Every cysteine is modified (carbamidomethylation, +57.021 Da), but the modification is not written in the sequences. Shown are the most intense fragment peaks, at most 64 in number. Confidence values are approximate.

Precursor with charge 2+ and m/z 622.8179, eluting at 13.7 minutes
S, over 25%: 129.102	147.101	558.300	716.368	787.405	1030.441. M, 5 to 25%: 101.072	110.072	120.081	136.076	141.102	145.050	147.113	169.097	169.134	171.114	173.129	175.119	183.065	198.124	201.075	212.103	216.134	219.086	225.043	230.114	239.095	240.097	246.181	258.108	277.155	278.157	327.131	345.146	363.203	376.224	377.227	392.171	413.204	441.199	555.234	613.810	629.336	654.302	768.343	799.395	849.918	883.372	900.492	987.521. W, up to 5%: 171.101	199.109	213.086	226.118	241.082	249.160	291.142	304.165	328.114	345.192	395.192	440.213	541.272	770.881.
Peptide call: QESLASAPGAASR, 0.99
Molecular formula: C50H85N17O20
Theoretical neutral mass: 1243.6157 Da
Precursor mass error: +4.5 ppm
Intensity explained: 32%
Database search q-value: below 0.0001
Source protein: Uncharacterized protein (CHLRE_16g682850v5, A0A2K3CUY1)
Protein's organism: Chlamydomonas reinhardtii
Order taken from the database: Q1-E2, P8-S12
Explained peaks: a1 101.072 | y1 175.119 | int(APG) 226.118 | a2 230.114 | b2-H2O 240.097 | b2-NH3 241.082 | b2 258.108 | b3-H2O 327.131 | b3-NH3 328.114 | b4-H2O 440.213 | b4-NH3 441.199 | y6-NH3 541.272 | y6 558.300 | prec-H2O++ 613.810 | y7 629.336 | y8 716.368 | y9 787.405 | y10 900.492 | y11 987.521
Looks chimeric with: SKFDNVYGCR/2 at m/z 623.29, with b2 216.134 | b3 363.203 | y3 392.171 | y4 555.234 | y5 654.302 | y6 768.343 | y7 883.372 | y8 1030.441

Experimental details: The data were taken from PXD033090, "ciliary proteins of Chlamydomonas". Sampled organism(s): Chlamydomonas reinhardtii. Experimental condition: strain: 21gr (CC-1690, mt+); genotype: wild type; material: cilia. Digested with trypsin. Fragment spectra were generated by HCD and measured on Q Exactive HF.